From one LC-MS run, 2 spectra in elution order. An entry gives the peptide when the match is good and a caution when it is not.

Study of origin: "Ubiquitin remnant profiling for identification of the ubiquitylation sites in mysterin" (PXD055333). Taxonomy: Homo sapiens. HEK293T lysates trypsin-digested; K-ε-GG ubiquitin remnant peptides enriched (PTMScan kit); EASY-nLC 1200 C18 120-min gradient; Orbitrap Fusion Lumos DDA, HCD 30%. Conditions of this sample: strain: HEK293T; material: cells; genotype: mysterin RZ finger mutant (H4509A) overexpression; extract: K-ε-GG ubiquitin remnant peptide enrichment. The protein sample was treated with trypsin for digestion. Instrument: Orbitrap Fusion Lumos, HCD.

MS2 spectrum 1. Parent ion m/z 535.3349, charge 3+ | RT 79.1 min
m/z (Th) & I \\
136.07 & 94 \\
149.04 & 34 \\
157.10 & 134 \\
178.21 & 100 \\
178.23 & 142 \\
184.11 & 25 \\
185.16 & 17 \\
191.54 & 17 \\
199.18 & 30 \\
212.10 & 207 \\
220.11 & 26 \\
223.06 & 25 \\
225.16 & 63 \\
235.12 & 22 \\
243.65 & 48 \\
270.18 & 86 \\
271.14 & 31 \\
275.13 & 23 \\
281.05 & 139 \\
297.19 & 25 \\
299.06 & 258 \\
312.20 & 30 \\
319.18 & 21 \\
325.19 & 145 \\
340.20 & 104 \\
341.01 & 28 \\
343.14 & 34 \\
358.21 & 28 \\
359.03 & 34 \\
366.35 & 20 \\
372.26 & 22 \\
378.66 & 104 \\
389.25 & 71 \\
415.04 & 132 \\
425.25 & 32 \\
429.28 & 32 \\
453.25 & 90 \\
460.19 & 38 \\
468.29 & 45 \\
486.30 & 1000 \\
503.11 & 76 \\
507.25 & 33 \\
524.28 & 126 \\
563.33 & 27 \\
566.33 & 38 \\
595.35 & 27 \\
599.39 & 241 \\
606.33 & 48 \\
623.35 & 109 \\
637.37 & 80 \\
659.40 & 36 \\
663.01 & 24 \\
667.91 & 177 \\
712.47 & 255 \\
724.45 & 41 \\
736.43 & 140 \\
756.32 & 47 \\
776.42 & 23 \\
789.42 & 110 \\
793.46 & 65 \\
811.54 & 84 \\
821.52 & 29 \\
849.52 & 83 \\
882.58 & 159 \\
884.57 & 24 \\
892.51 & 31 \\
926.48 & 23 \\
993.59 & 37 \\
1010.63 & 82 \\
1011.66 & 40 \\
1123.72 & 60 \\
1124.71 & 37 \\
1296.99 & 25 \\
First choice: GVLPNIQAVLLPK(+114.04)K
Confidence: 0.85
Other candidates: GVLPNIQAVLLPKK(+114.04) (confidence 0.15)
Calculated mass: 1602.9821 Da
Error: +0.5 ppm
Observed mass: 1602.983 Da
Annotated peaks (best match): 486.30 y(3); 712.47 y(5); 599.39 y(4); 212.10 int. PN; 667.91 y(11)(2+); 882.58 y(7); 325.19 int. LPN; 157.10 b(2); 524.28 int. PNIQA; 623.35 int. PNIQAV; 340.20 int. PK(+114.04); 453.25 int. PNIQ; 270.18 b(3); 811.54 y(6); 1010.63 y(8); 389.25 y(2); 793.46 b(8); 1123.72 y(9); 243.65 y(3)(2+); 468.29 y(3)-H2O; 724.45 y(12)(2+); 659.40 y(11)-NH3(2+); 892.51 b(9); 312.20 int. PK(+114.04)-CO; 184.11 int. PN-CO; 776.42 b(8)-NH3

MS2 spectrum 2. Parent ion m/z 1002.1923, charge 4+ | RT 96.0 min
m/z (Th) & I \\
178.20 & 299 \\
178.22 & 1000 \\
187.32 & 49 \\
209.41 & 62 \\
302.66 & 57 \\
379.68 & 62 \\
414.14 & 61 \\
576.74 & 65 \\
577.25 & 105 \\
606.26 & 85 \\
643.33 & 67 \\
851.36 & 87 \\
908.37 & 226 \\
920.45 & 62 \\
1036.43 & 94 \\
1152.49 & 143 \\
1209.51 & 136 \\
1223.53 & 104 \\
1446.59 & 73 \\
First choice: GIGMGNIGPAGM(+15.99)GMEGIGFGIN(+0.98)K(+114.04)MGGMEGPFGGGMENMGR with an M+1 precursor
Confidence: 0.15
Other candidates: GIGMGNIGPAGM(+15.99)GMEGIGFGINK(+114.04)MGGMEGPFGGGMENMGR with an M+2 precursor (confidence 0.10); GIGMGNIGPAGMGM(+15.99)EGIGFGINK(+114.04)MGGMEGPFGGGMENMGR with an M+2 precursor (confidence 0.10); GIGMGNIGPAGMGMEGIGFGINK(+114.04)M(+15.99)GGMEGPFGGGMENMGR with an M+2 precursor (confidence 0.10)
Observed mass: 4004.740 Da (M+1 peak)
Annotated peaks (best match): 908.37 y(9); 1152.49 y(11); 1209.51 y(12); 1223.53 y(23)(2+); 1036.43 y(19)(2+); 851.36 y(8); 606.26 y(5); 643.33 b(7); 576.74 y(11)(2+)